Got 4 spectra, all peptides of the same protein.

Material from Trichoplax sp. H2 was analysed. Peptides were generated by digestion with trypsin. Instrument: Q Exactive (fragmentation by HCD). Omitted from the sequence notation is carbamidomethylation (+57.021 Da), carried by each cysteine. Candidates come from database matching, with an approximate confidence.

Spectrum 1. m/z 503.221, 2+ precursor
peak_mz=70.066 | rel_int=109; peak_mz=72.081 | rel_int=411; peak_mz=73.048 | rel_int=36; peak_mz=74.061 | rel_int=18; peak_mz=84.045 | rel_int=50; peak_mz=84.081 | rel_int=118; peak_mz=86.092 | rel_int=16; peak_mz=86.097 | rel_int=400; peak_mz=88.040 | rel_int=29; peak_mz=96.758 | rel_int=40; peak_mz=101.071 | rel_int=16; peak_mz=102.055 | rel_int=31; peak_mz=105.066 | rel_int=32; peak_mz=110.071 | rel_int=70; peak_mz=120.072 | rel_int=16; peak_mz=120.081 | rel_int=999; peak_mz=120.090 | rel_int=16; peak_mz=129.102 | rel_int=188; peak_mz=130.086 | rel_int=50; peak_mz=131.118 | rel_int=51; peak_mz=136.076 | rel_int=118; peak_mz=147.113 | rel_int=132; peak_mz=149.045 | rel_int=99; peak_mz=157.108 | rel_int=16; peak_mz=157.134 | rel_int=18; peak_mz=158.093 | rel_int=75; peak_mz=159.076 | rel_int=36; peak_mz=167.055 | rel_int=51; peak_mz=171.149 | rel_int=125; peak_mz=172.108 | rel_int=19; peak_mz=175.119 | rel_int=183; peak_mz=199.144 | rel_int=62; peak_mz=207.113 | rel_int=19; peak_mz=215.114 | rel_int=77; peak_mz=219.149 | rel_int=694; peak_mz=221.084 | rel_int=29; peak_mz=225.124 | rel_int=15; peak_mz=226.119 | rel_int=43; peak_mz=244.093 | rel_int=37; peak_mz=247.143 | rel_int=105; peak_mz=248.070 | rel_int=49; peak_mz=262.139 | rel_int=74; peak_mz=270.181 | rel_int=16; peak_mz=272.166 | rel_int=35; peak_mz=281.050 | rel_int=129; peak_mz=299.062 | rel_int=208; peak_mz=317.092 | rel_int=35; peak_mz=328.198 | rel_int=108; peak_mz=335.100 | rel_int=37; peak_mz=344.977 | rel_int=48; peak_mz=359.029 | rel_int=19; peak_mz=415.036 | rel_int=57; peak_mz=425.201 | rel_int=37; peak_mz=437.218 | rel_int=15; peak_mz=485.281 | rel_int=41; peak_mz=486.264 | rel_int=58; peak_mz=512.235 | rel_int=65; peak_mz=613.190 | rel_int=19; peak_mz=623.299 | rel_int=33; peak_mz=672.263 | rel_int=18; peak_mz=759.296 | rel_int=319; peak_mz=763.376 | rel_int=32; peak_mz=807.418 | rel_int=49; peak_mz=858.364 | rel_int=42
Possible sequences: {"FVSCSYDK": "high"}
Annotated peaks:
F immonium	120.081
a(2)	219.149
V immonium	72.081
y(6)	759.296
y(1)-18	129.102
y(1)	147.113
Y immonium	136.076
K-17 immonium	84.081
b(2)	247.143
y(2)	262.139
y(4)	512.235
y(1)-17	130.086
internal SC	248.070
y(7)	858.364
internal SCS	335.100
y(3)	425.201
internal SCS-18	317.092
D immonium	88.040
y(5)	672.263

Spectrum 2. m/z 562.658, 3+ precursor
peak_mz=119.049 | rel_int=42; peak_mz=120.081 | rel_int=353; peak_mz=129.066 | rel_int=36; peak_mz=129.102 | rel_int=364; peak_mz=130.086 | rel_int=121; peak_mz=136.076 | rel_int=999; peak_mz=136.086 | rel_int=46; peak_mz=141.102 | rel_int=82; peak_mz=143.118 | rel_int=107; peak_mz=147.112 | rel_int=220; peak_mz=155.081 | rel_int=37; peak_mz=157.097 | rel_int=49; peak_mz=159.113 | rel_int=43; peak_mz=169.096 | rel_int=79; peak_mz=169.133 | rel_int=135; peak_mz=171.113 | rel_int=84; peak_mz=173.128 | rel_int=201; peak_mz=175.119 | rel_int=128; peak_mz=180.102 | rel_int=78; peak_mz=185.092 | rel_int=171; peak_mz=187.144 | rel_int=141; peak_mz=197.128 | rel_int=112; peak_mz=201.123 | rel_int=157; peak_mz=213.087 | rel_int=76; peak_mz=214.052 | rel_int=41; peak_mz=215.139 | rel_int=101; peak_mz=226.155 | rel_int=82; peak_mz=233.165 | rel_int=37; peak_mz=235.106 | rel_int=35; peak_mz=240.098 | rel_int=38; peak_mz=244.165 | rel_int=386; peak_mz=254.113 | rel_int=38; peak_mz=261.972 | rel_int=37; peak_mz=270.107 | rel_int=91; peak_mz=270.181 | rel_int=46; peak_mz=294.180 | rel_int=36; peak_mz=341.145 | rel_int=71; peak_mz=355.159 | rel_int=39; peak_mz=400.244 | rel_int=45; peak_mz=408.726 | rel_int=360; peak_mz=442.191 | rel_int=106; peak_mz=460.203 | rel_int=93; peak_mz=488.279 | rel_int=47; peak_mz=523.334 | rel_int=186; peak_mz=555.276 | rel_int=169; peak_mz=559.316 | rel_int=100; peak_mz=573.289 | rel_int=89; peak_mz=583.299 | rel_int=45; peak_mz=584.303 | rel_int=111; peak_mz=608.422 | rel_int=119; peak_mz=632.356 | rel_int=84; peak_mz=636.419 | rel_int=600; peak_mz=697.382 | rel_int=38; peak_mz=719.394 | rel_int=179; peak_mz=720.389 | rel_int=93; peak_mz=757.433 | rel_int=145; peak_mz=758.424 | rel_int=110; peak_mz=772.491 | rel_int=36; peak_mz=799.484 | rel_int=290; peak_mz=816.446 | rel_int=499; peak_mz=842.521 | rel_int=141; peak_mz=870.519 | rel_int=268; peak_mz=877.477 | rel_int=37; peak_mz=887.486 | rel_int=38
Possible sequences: {"GRPVLLYAPSSTSIPK": "high"}
Annotated peaks:
Y immonium	136.076
b(6)	636.419
y(8)	816.446
y(2)	244.165
y(1)-18	129.102
y(8)^2	408.726
b(7)	799.484
b(8)	870.519
y(1)	147.112
internal SI-28	173.128
b(5)	523.334
y(7)	719.394
internal PS	185.092
internal SI	201.123
a(8)	842.521
internal PV-28	169.133
y(1)-17	130.086
a(6)	608.422
internal PV	197.128
internal PSSTS	460.203
internal PSSTSI	573.289
y(6)	632.356
y(2)-18	226.155
internal AP-28	141.102
internal AP	169.096
internal PS-28	157.097
b(7)^2	400.244
y(9)	887.486
internal YA	235.106

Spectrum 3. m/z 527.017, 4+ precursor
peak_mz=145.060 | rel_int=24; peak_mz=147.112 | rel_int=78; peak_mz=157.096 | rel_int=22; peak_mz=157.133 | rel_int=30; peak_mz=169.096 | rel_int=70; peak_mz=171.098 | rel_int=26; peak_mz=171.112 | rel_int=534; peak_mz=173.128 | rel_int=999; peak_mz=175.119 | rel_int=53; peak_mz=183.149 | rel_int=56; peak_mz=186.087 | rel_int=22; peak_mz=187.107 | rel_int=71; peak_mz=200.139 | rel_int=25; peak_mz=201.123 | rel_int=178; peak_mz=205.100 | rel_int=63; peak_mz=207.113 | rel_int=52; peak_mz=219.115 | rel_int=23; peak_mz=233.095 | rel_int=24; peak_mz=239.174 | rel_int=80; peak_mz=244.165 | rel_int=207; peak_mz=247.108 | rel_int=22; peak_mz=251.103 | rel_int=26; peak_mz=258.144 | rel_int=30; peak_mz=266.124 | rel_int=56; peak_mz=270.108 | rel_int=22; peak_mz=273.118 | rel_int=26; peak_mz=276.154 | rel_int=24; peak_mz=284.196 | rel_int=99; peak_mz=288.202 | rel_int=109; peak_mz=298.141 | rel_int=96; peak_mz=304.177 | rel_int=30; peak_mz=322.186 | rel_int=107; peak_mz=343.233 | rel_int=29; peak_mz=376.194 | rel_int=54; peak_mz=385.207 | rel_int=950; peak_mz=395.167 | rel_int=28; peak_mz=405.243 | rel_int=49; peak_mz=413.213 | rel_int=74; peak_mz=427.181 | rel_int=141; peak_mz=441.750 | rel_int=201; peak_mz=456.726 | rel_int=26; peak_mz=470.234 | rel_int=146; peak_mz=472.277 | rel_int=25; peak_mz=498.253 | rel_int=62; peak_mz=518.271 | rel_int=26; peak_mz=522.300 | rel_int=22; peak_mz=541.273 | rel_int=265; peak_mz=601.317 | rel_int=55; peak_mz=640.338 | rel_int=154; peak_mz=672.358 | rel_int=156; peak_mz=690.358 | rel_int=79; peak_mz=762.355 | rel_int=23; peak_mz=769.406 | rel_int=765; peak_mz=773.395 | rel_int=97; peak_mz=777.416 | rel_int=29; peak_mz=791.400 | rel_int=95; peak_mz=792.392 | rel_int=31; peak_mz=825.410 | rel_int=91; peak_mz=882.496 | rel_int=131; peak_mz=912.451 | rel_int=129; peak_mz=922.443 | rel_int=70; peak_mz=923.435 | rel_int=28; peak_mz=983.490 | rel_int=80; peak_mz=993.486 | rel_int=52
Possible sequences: {"SLAIHPDGVTMASGQVAGHEK": "high"}
Annotated peaks:
a(2)	173.128
y(5)	541.273
a(3)	244.165
b(2)	201.123
y(6)	640.338
y(4)	470.234
y(9)	912.451
internal AIH	322.186
b(8)-18	773.395
b(8)	791.400
y(8)	825.410
y(10)	983.490
y(1)	147.112
y(3)	413.213
internal AGH	266.124
y(7)-17^2	376.194
y(3)^2	207.113
y(2)-18	258.144
internal AGHE	395.167
internal SGQ	273.118
y(9)^2	456.726
y(2)	276.154
b(5)	522.300
internal PDG	270.108

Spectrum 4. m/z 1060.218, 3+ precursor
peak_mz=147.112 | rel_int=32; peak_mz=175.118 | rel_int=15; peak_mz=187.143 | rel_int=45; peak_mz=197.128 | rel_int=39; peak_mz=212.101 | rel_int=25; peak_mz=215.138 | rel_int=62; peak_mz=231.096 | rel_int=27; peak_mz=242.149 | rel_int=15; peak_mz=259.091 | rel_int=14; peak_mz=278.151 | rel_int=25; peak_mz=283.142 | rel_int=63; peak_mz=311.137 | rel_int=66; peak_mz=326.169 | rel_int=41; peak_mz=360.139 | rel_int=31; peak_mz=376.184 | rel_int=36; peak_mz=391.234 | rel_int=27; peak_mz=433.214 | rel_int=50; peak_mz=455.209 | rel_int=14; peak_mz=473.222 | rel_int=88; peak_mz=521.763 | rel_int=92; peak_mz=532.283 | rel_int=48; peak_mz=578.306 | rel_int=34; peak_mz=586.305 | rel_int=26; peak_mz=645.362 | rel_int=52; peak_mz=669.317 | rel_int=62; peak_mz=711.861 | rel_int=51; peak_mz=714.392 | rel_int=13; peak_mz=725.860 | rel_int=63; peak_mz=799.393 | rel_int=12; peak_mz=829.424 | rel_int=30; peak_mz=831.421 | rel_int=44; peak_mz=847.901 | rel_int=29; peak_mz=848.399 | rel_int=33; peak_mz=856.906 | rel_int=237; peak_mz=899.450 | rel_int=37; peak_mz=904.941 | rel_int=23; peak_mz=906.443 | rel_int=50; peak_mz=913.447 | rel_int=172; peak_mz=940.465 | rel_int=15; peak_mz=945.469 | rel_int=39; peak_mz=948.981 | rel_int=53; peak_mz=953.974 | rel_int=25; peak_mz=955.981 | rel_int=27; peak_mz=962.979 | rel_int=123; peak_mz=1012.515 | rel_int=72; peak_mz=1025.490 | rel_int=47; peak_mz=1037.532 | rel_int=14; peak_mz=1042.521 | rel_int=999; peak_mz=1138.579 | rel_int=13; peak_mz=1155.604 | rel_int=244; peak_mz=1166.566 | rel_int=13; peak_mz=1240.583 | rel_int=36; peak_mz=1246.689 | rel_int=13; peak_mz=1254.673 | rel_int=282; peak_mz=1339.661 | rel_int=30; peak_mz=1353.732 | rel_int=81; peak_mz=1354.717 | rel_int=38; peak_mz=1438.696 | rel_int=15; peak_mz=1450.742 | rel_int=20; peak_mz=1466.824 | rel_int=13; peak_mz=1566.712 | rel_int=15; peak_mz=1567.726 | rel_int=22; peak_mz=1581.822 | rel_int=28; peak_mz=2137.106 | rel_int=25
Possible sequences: {"ITEELKDAHEGNIFDLVVLPNGEIVSGGGR": "high"}
Annotated peaks:
y(11)	1042.521
y(13)	1254.673
y(12)	1155.604
b(15)^2	856.906
b(16)^2	913.447
b(17)^2	962.979
y(11)^2	521.763
b(4)	473.222
y(14)	1353.732
b(18)^2	1012.515
b(13)^2	725.860
b(2)	215.138
b(12)^2	669.317
y(7)	645.362
y(5)	433.214
y(6)	532.283
y(11)-17	1025.490
a(2)	187.143
y(9)	831.421
b(3)-18	326.169
b(2)-18	197.128
y(10)	945.469
internal IFD	376.184
y(12)^2	578.306
b(15)-17^2	848.399
internal TEE	360.139
b(7)	829.424
b(15)-18^2	847.901
internal TE	231.096
b(5)	586.305
internal PN	212.101
b(17)-18^2	953.974
b(19)	2137.106
b(16)-17^2	904.941
y(1)	175.118
b(4)-18	455.209
internal EE	259.091
y(15)	1466.824
b(10)	1166.566
y(12)-17	1138.579
b(14)^2	799.393

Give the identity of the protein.
Uncharacterized protein (TRIADDRAFT_63428, B3SAR2, Trichoplax adhaerens).

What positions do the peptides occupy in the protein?
GRPVLLYAPSSTSIPK (101-116), SLAIHPDGVTMASGQVAGHEK (183-203), ITEELKDAHEGNIFDLVVLPNGEIVSGGGR (357-386), FVSCSYDK (474-481).

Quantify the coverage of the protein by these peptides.
Residue count: 75 covered of 735 total (10%).